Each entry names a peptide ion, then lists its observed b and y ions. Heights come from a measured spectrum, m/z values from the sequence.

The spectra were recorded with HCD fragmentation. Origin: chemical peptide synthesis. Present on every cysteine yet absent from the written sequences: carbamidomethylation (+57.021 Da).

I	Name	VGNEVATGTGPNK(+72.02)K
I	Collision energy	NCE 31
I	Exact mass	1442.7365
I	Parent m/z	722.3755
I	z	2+
| m/z | height | Annotation |
| ----- | ----- | ----- |
| 147.113 | 513 | y1 |
| 157.097 | 93 | b2 |
| 271.140 | 256 | b3 |
| 347.229 | 86 | y2 |
| 400.183 | 455 | b4 |
| 461.272 | 16 | y3 |
| 473.254 | 12 | y9 2+ |
| 499.251 | 102 | b5 |
| 522.788 | 9 | y10 2+ |
| 558.325 | 196 | y4 |
| 570.288 | 22 | b6 |
| 615.346 | 262 | y5 |
| 644.331 | 4 | y12 2+ |
| 671.336 | 17 | b7 |
| 716.394 | 106 | y6 |
| 728.357 | 65 | b8 |
| 773.415 | 380 | y7 |
| 829.405 | 6 | b9 |
| 874.463 | 516 | y8 |
| 886.427 | 7 | b10 |
| 945.500 | 1000 | y9 |
| 1044.568 | 348 | y10 |
| 1173.611 | 59 | y11 |
| 1287.654 | 4 | y12 |
| 1297.638 | 9 | b13 |
| 1344.675 | 15 | y13 |
END

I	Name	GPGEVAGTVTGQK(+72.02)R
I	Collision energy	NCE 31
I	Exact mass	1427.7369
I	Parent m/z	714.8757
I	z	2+
| m/z | height | Annotation |
| ----- | ----- | ----- |
| 155.081 | 281 | b2 |
| 175.119 | 417 | y1 |
| 212.103 | 204 | b3 |
| 341.146 | 440 | b4 |
| 375.235 | 106 | y2 |
| 440.214 | 244 | b5 |
| 495.272 | 81 | y9 2+ |
| 503.294 | 33 | y3 |
| 511.251 | 61 | b6 |
| 560.315 | 241 | y4 |
| 568.273 | 68 | b7 |
| 661.363 | 244 | y5 |
| 669.320 | 63 | b8 |
| 686.365 | 101 | y13 2+ |
| 760.431 | 148 | y6 |
| 861.479 | 214 | y7 |
| 869.436 | 9 | b10 |
| 918.500 | 924 | y8 |
| 926.458 | 4 | b11 |
| 989.537 | 1000 | y9 |
| 1088.606 | 307 | y10 |
| 1217.648 | 10 | y11 |
| 1274.670 | 154 | y12 |
END

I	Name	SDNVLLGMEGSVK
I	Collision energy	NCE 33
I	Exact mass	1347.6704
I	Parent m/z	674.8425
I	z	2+
| m/z | height | Annotation |
| ----- | ----- | ----- |
| 147.113 | 469 | y1 |
| 203.066 | 287 | b2 |
| 246.181 | 246 | y2 |
| 317.109 | 795 | b3 |
| 333.213 | 71 | y3 |
| 390.235 | 277 | y4 |
| 416.178 | 520 | b4 |
| 519.277 | 246 | y5 |
| 529.262 | 191 | b5 |
| 650.318 | 86 | y6 |
| 707.339 | 987 | y7 |
| 820.423 | 1000 | y8 |
| 933.507 | 995 | y9 |
| 1032.576 | 183 | y10 |
END

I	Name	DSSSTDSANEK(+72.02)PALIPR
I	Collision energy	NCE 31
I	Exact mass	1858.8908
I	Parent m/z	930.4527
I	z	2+
| m/z | height | Annotation |
| ----- | ----- | ----- |
| 175.119 | 254 | y1 |
| 203.066 | 92 | b2 |
| 272.172 | 756 | y2 |
| 290.098 | 41 | b3 |
| 377.130 | 16 | b4 |
| 385.256 | 436 | y3 |
| 478.178 | 19 | b5 |
| 498.340 | 77 | y4 |
| 569.377 | 67 | y5 |
| 590.838 | 12 | y10 2+ |
| 593.205 | 25 | b6 |
| 597.741 | 11 | b11 2+ |
| 646.268 | 7 | b12 2+ |
| 666.430 | 1000 | y6 |
| 680.237 | 20 | b7 |
| 751.274 | 34 | b8 |
| 865.317 | 36 | b9 |
| 866.546 | 247 | y7 |
| 994.360 | 84 | b10 |
| 995.588 | 194 | y8 |
| 1109.631 | 258 | y9 |
| 1180.668 | 129 | y10 |
| 1194.476 | 33 | b11 |
| 1267.700 | 180 | y11 |
| 1362.566 | 5 | b13 |
| 1382.727 | 155 | y12 |
| 1475.650 | 6 | b14 |
| 1483.775 | 29 | y13 |
| 1570.807 | 8 | y14 |
END

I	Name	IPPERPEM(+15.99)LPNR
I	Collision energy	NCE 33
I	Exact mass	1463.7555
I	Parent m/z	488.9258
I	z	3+
| m/z | height | Annotation |
| ----- | ----- | ----- |
| 175.119 | 202 | y1 |
| 193.611 | 4 | y3 2+ |
| 211.144 | 52 | b2 |
| 386.215 | 65 | y3 |
| 436.718 | 7 | y7 2+ |
| 483.739 | 8 | b8 2+ |
| 499.299 | 19 | y4 |
| 514.769 | 36 | y8 2+ |
| 579.290 | 43 | y9 2+ |
| 588.808 | 5 | b10 2+ |
| 627.817 | 1000 | y10 2+ |
| 646.334 | 15 | y5 |
| 676.343 | 136 | y11 2+ |
| 872.429 | 30 | y7 |
END

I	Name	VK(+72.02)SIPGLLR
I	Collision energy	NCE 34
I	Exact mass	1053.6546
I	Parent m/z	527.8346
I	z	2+
| m/z | height | Annotation |
| ----- | ----- | ----- |
| 175.119 | 134 | y1 |
| 278.184 | 16 | y5 2+ |
| 288.203 | 79 | y2 |
| 300.192 | 222 | b2 |
| 384.237 | 7 | b7 2+ |
| 387.224 | 120 | b3 |
| 458.309 | 32 | y4 |
| 478.300 | 31 | y8 2+ |
| 555.361 | 686 | y5 |
| 668.445 | 124 | y6 |
| 755.477 | 1000 | y7 |
| 955.594 | 118 | y8 |
END

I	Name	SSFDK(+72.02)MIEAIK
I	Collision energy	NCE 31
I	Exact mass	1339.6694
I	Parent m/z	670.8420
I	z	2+
| m/z | height | Annotation |
| ----- | ----- | ----- |
| 147.113 | 1000 | y1 |
| 175.071 | 532 | b2 |
| 260.197 | 297 | y2 |
| 331.234 | 307 | y3 |
| 437.167 | 61 | b4 |
| 452.762 | 116 | y7 2+ |
| 460.277 | 737 | y4 |
| 505.729 | 9 | b8 2+ |
| 573.361 | 374 | y5 |
| 583.810 | 295 | y9 2+ |
| 627.326 | 60 | y10 2+ |
| 637.283 | 46 | b5 |
| 704.401 | 696 | y6 |
| 768.323 | 41 | b6 |
| 881.407 | 39 | b7 |
| 904.517 | 491 | y7 |
| 1010.450 | 21 | b8 |
| 1019.544 | 719 | y8 |
| 1081.487 | 4 | b9 |
| 1166.613 | 180 | y9 |
| 1253.645 | 9 | y10 |
END

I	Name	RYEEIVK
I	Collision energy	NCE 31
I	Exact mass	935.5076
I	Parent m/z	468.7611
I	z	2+
| m/z | height | Annotation |
| ----- | ----- | ----- |
| 147.113 | 859 | y1 |
| 246.181 | 375 | y2 |
| 289.632 | 30 | b4 2+ |
| 320.172 | 20 | b2 |
| 346.174 | 9 | b5 2+ |
| 359.265 | 65 | y3 |
| 390.711 | 1 | y6 2+ |
| 395.708 | 6 | b6 2+ |
| 449.214 | 107 | b3 |
| 488.308 | 25 | y4 |
| 578.257 | 788 | b4 |
| 617.350 | 9 | y5 |
| 691.341 | 1000 | b5 |
| 780.414 | 17 | y6 |
| 790.409 | 591 | b6 |
END

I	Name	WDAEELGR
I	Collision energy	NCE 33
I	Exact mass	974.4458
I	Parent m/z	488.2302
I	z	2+
| m/z | height | Annotation |
| ----- | ----- | ----- |
| 175.119 | 1000 | y1 |
| 232.140 | 101 | y2 |
| 302.114 | 56 | b2 |
| 345.224 | 564 | y3 |
| 373.151 | 32 | b3 |
| 474.267 | 537 | y4 |
| 603.310 | 249 | y5 |
| 674.347 | 567 | y6 |
| 789.374 | 571 | y7 |
END

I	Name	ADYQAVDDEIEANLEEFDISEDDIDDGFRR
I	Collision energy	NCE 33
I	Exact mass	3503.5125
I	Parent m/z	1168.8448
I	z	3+
| m/z | height | Annotation |
| ----- | ----- | ----- |
| 175.119 | 602 | y1 |
| 187.071 | 95 | b2 |
| 268.159 | 68 | y4 2+ |
| 350.135 | 246 | b3 |
| 383.186 | 43 | y6 2+ |
| 439.728 | 118 | y7 2+ |
| 478.193 | 396 | b4 |
| 497.241 | 71 | y8 2+ |
| 535.310 | 1000 | y4 |
| 549.230 | 563 | b5 |
| 648.299 | 89 | b6 |
| 650.337 | 464 | y5 |
| 662.792 | 181 | y11 2+ |
| 719.334 | 263 | y12 2+ |
| 776.847 | 99 | y13 2+ |
| 878.448 | 195 | y7 |
| 914.903 | 89 | y15 2+ |
| 993.475 | 208 | y8 |
| 1092.988 | 66 | y18 2+ |
| 1128.506 | 201 | y19 2+ |
| 1193.027 | 178 | y20 2+ |
| 1249.570 | 138 | y21 2+ |
| 1314.091 | 90 | y22 2+ |
| 1371.604 | 109 | y23 2+ |
| 1429.118 | 212 | y24 2+ |
| 1437.661 | 119 | y12 |
| 1478.652 | 146 | y25 2+ |
| 1514.171 | 127 | y26 2+ |
END

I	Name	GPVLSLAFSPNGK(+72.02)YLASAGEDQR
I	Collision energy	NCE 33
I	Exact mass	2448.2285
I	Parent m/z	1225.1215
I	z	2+
| m/z | height | Annotation |
| ----- | ----- | ----- |
| 155.081 | 179 | b2 |
| 175.119 | 171 | y1 |
| 254.150 | 269 | b3 |
| 303.178 | 1000 | y2 |
| 367.234 | 78 | b4 |
| 418.204 | 63 | y3 |
| 454.266 | 130 | b5 |
| 604.269 | 93 | y5 |
| 638.387 | 55 | b7 |
| 675.306 | 92 | y6 |
| 762.338 | 189 | y7 |
| 833.375 | 144 | y8 |
| 946.459 | 101 | y9 |
| 1109.522 | 155 | y10 |
| 1366.660 | 76 | y12 |
| 1577.755 | 516 | y14 |
| 1664.787 | 319 | y15 |
| 1811.856 | 222 | y16 |
| 1882.893 | 179 | y17 |
END

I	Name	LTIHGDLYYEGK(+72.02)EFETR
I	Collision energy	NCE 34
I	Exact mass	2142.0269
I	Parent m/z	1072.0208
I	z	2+
| m/z | height | Annotation |
| ----- | ----- | ----- |
| 175.119 | 1000 | y1 |
| 215.139 | 281 | b2 |
| 276.167 | 491 | y2 |
| 465.282 | 281 | b4 |
| 552.278 | 223 | y4 |
| 637.330 | 259 | b6 |
| 750.414 | 255 | b7 |
| 938.458 | 544 | y7 |
| 1067.500 | 350 | y8 |
| 1230.564 | 438 | y9 |
| 1393.627 | 462 | y10 |
| 1506.711 | 178 | y11 |
| 1621.738 | 201 | y12 |
| 1678.760 | 349 | y13 |
END

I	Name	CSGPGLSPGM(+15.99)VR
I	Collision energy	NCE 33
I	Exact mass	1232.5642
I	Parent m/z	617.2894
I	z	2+
| m/z | height | Annotation |
| ----- | ----- | ----- |
| 175.119 | 121 | y1 |
| 274.187 | 41 | y2 |
| 305.091 | 189 | b3 |
| 331.668 | 13 | y6 2+ |
| 421.223 | 8 | y3 |
| 459.166 | 6 | b5 |
| 465.247 | 256 | y9 2+ |
| 478.244 | 43 | y4 |
| 493.758 | 62 | y10 2+ |
| 537.274 | 5 | y11 2+ |
| 572.250 | 5 | b6 |
| 575.297 | 820 | y5 |
| 662.329 | 1000 | y6 |
| 775.413 | 187 | y7 |
| 832.435 | 271 | y8 |
| 929.487 | 357 | y9 |
| 986.509 | 308 | y10 |
| 1073.541 | 57 | y11 |
END